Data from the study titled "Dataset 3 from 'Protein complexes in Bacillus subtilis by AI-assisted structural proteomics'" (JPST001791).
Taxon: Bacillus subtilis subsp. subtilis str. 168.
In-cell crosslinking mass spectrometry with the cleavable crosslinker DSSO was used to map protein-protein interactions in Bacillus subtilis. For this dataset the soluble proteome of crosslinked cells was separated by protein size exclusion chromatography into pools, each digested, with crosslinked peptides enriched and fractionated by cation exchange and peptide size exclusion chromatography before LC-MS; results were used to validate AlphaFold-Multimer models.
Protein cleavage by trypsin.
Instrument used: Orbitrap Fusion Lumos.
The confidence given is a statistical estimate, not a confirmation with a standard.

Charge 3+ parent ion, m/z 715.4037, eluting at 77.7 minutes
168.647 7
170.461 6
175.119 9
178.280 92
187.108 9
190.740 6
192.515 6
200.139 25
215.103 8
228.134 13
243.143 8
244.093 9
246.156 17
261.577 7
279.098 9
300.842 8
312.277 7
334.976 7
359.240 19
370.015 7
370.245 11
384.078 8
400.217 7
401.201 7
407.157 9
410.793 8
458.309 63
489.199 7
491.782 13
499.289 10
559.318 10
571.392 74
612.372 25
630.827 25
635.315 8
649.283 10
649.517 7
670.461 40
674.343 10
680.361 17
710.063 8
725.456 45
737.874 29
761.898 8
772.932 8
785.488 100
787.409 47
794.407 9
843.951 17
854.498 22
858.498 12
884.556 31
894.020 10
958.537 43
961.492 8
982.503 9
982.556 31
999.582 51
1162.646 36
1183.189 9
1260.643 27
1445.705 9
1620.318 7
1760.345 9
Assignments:
ion	m/z
y1	175.119
y2	246.156
y3	359.240
y4	458.309
y5	571.392
y6	670.461
y7	785.488
y8	884.556
y9	999.582
y10	1162.646
b3	370.245
b4	499.289
b5	612.372
b6	725.456
b7	854.498
b8	982.556
b8++	491.782
b10	1260.643
b10++	630.827
b11++	680.361
b12++	737.874
b13++	787.409
b14++	843.951
internal DV-CO	187.108
internal DV	215.103
internal YD	279.098
internal QYD	407.157
Best hit: KQLELLEQYDVDVIVLAR
Confidence: very strong
Close rivals: none
Chemical formula: C97H162N24O30
Calculated monoisotopic mass: 2143.1889 Da
Share of listed intensity explained: 64%
Backbone bonds with an ion: 15 of 17
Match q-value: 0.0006
From protein: Formyltetrahydrofolate deformylase (purU, O34990)
Protein positions: 170-187
Precursor neutral mass: 2143.189 Da